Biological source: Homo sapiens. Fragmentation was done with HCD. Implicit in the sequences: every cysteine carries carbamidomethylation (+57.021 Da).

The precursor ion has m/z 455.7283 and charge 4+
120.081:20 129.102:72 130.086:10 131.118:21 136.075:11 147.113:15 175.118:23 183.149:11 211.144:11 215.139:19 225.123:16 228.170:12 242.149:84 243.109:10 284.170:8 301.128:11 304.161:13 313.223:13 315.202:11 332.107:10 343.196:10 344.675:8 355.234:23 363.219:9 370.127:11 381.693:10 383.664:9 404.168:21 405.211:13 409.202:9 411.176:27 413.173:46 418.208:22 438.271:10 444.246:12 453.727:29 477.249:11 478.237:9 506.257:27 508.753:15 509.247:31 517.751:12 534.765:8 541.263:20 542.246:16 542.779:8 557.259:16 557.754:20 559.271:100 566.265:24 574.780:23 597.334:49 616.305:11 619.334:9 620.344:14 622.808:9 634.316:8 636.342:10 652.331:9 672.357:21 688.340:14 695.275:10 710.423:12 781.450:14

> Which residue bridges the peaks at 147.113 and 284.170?
The interval measures 137.057 and matches histidine (H), residue mass 137.059.

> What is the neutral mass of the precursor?
Result 1818.884 Da; calc: (m/z − 1.00728) × 4.

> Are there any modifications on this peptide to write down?
Yes. Present: oxidation on M13.

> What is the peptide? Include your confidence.
KVSEDLNQAFKEM[Oxidation]HK
Estimated confidence: 0.99
Other candidates: none

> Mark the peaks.
  120.081 immonium F
  129.102 y1-H2O
  130.086 y1-NH3
  147.113 y1
  211.144 b2-NH3
  228.170 b2
  284.170 y2
  315.202 b3
  332.107 internal-SED
  344.675 y5++
  405.211 internal-FKE
  409.202 y6-H2O++
  418.208 y6++
  444.246 b4
  453.727 y7++
  508.753 y8-H2O++
  509.247 y8-NH3++
  517.751 y8++
  541.263 b5-H2O
  542.246 b5-NH3
  542.779 y9-CH4SO++
  559.271 b5
  566.265 y9-NH3++
  574.780 y9++
  622.808 y10-NH3++
  672.357 b6
  688.340 y5

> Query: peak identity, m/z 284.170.
Peak at m/z 284.170, assigned y2: the last 2 residues (HK), charge 1+.

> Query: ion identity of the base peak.
That's b5 at m/z 559.271, in other words the first 5 residues (KVSED), charge 1+.

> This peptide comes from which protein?
Cullin-5 (CUL5, Q93034), residues 501 to 515.

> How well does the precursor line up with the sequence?
The m/z should be 455.7306 in theory, so the error is -5.1 ppm.